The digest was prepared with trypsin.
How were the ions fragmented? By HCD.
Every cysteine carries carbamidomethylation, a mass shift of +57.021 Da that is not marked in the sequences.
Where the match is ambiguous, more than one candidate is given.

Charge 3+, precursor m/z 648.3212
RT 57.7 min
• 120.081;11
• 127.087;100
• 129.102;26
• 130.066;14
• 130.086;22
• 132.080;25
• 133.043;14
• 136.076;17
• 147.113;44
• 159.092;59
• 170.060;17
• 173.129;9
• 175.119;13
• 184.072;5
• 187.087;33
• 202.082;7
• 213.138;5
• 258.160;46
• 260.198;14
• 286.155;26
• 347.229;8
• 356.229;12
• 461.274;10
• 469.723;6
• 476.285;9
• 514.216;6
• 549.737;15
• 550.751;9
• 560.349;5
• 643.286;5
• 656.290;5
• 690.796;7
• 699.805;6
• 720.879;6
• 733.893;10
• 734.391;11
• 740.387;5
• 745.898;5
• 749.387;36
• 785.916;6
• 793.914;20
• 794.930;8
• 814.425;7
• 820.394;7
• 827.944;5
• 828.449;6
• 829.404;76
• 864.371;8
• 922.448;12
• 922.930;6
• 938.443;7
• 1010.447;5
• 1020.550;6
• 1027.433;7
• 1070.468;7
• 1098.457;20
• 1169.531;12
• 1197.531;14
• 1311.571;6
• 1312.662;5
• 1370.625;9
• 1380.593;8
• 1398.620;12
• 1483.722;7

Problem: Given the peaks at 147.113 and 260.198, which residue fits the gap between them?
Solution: For a gap of 113.085, the match is leucine or isoleucine (L/I), with residue mass 113.084.

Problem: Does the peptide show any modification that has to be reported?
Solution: Modifications to report: none.

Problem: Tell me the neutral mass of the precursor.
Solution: 1941.942 Da = 3 × (m/z − 1.00728).

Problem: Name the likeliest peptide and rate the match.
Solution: VWCGTYRPEYAVNSIK, very high, 99%

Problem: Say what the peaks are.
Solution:
129.102,y1-H2O
130.086,y1-NH3
133.043,immonium C(cam)
136.076,immonium Y
147.113,y1
159.092,immonium W
184.072,int. NS-H2O
202.082,int. NS
258.160,a2
260.198,y2
286.155,b2
347.229,y3
461.274,y4
560.349,y5
720.879,y12++
740.387,y13-H2O++
749.387,y13++
820.394,y14-H2O++
829.404,y14++
922.448,y15++
1020.550,y9

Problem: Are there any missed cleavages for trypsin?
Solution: Missed sites: 0.